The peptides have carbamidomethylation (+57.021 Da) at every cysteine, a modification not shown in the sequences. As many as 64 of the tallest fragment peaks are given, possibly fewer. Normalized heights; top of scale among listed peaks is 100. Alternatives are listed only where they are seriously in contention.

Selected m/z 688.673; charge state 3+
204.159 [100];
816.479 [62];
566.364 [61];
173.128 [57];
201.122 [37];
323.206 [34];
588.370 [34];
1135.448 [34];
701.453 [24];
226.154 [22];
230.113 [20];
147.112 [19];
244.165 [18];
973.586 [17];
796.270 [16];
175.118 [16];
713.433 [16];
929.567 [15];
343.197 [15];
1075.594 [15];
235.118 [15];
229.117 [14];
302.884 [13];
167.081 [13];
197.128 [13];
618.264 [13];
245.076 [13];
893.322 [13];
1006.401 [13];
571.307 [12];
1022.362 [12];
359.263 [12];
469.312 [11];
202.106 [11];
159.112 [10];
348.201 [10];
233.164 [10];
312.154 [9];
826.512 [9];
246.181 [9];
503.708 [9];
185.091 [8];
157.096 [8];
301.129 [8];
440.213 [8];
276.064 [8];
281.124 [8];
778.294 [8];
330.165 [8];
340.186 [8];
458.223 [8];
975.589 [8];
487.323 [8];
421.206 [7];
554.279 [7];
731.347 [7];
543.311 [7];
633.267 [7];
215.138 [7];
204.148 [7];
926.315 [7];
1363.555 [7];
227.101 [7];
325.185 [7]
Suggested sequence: IP[+15.9949]HFGYCDEIDLTQLVK
Certainty: 45%
Alternative assignments: IPH[+15.9949]FGYCDEIDLTQLVK, probability 15%
Positional isomers that this scan does not fully resolve.
Ion assignments (best match): 147.112 [y1 +K], 246.181 [y2 +V], 359.263 [y3 +L], 487.323 [y4 +Q], 244.165 [y4^2], 588.370 [y5 +T], 701.453 [y6 +L], 816.479 [y7 +D], 929.567 [y8 +I], 731.347 [b6], 1006.401 [b8 +CD], 503.708 [b8^2], 1135.448 [b9 +E], 1363.555 [b11 +ID], 469.312 [y4-H2O], 312.154 [internal DLT-H2O], 325.185 [internal LTQ-H2O], 330.165 [internal DLT], 343.197 [internal LTQ], 458.223 [internal DLTQ], 618.264 [internal P[+15.9949]HFGY], 778.294 [internal P[+15.9949]HFGYC]

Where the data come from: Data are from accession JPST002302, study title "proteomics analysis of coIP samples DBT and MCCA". Source organism: Mus musculus. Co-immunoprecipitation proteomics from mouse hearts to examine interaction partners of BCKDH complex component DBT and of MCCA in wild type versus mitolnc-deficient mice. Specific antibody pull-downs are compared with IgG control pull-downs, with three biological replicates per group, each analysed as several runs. Experimental condition: genotype: wild type; treatment: anti-DBT antibody pull-down. Peptides were generated by digestion with trypsin. MS instrument: Q Exactive | fragmentation: HCD.